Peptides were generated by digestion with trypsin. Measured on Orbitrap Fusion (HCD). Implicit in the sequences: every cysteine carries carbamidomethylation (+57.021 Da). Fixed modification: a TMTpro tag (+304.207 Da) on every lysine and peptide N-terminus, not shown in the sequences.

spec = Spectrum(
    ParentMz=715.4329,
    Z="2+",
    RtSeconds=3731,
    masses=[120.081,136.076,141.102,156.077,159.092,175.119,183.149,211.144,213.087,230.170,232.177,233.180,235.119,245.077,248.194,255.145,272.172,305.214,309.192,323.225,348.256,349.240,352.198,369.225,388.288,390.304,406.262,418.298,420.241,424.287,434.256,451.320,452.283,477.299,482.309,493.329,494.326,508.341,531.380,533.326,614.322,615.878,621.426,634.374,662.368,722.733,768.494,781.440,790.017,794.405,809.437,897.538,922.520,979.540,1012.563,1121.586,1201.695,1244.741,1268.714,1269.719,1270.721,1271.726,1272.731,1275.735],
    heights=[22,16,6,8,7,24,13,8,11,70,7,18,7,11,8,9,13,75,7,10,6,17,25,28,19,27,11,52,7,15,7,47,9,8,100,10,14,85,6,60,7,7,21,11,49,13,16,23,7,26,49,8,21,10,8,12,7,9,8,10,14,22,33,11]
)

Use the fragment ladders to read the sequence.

The 2+ precursor ion, m/z 715.4329, has neutral mass 1428.851 Da.

With water plus a proton (19.018) as the starting point, the y ladder from the C-terminus reads:
y1 451.320: +432.302 = K(+304.21)
y2 508.341: +57.021 = G
y3 621.426: +113.085 = L/I
y4 768.494: +147.068 = F
y5 897.538: +129.044 = E
y6 1012.563: +115.025 = D
End of the y ladder to MH+: 417.30 = L/I with the terminal +304.21

b series, N-terminal end first, starting from the mass of a proton (1.007):
b1 418.298: +417.291 = L/I with the terminal +304.21
b2 533.326: +115.028 = D
b3 662.368: +129.042 = E
b4 809.437: +147.069 = F
b5 922.520: +113.083 = L/I
b6 979.540: +57.020 = G
Subtracting water and the last b ion from MH+: 432.31 = K(+304.21)

Record: peptide IDEFIGK, matched; mass 1428.847 Da, calculated. Note that the steps do not separate L from I.

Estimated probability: 0.99
Annotated peaks: 120.081 -> Imm-F | 305.214 -> intact tag | 390.304 -> a(1) | 418.298 -> b(1) | 451.320 -> y(1) | 508.341 -> y(2) | 533.326 -> b(2) | 621.426 -> y(3) | 634.374 -> a(3) | 662.368 -> b(3) | 768.494 -> y(4) | 781.440 -> a(4) | 809.437 -> b(4) | 897.538 -> y(5) | 922.520 -> b(5) | 979.540 -> b(6) | 1012.563 -> y(6)